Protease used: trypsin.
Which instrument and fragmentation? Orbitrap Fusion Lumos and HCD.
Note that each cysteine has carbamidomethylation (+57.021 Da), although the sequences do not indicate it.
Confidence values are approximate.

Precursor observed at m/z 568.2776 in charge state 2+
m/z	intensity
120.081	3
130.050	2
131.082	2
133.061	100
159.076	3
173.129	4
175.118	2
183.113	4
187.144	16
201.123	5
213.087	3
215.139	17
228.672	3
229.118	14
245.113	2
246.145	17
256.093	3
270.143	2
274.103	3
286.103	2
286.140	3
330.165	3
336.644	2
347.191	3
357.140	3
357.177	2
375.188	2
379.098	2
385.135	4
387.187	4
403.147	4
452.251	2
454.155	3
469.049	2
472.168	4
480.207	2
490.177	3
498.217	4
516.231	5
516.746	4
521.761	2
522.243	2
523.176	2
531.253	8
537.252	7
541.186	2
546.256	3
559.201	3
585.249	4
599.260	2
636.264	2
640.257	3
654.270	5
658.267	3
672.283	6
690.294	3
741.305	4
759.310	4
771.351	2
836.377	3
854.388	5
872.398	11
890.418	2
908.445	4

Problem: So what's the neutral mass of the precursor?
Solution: 1134.541 Da, i.e. (m/z − 1.00728) × 2.

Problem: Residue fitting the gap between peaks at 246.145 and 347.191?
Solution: The step is 101.046; threonine (T) has residue mass 101.048 and matches it.

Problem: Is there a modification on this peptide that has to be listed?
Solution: No, there is none to report.

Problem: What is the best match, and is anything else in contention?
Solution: IDGTESSVTLN 99%

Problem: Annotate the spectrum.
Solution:
internal GT-CO: 131.082
y1: 133.061
internal GT: 159.076
internal TL-CO: 187.144
a2: 201.123
internal TL: 215.139
b2: 229.118
y2: 246.145
internal DGT-H2O: 256.093
internal DGT: 274.103
b3: 286.140
y3-NH3: 330.165
y3: 347.191
internal SSVT: 375.188
b4: 387.187
internal DGTE: 403.147
b5-H2O: 498.217
b5: 516.231
b6-H2O: 585.249
b7-H2O: 672.283
b7: 690.294
b8-H2O: 771.351
b9-H2O: 872.398
b9: 890.418